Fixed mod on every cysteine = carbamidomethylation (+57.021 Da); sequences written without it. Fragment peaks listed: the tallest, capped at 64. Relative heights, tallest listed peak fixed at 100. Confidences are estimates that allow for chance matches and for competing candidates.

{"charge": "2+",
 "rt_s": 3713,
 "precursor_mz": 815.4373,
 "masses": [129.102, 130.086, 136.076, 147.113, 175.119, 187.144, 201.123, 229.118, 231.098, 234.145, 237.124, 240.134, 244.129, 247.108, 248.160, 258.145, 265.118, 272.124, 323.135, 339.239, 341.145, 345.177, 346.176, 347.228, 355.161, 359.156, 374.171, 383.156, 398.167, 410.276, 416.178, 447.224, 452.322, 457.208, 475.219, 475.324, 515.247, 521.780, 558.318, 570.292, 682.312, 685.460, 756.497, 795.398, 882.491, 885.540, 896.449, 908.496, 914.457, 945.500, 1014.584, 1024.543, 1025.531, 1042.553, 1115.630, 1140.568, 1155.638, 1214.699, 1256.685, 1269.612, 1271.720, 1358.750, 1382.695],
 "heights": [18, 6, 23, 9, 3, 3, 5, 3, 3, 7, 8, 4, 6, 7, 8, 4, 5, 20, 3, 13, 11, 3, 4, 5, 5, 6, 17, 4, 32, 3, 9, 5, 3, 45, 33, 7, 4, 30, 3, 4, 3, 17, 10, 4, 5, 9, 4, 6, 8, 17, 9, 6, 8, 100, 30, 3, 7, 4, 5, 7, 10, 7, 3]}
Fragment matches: {"y1-H2O": 129.102, "y1-NH3": 130.086, "y1": 147.113, "y2": 234.145, "int. LSG-H2O": 240.134, "a2": 244.129, "int. LSG": 258.145, "b2": 272.124, "int. PLK": 339.239, "b3-H2O": 341.145, "int. SGVT": 345.177, "y3": 347.228, "b3": 359.156, "b4-H2O": 398.167, "int. APLK": 410.276, "b4": 416.178, "int. PLKL": 452.322, "y4": 475.324, "b5": 515.247, "y10++": 558.318, "y6": 685.460, "y7": 756.497, "y8": 885.540, "y9": 1014.584, "y10": 1115.630, "y11": 1214.699, "y12": 1271.720, "y13": 1358.750}
Match: [Carbamyl]-DLSGVTEEAPLKLSK
Posterior probability: 99%
Formula: C70H120N18O26
Calculated monoisotopic mass: 1628.8621 Da
Mass error: -1.3 ppm
Bond coverage: 12 of 14
Protein match: Alpha-1-antitrypsin (SERPINA1, P01009)
Precursor neutral mass: 1628.860 Da
Residues whose order the peaks leave open: D1-L2, P10-L11

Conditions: The sample comes from Homo sapiens. Fragmentation | HCD.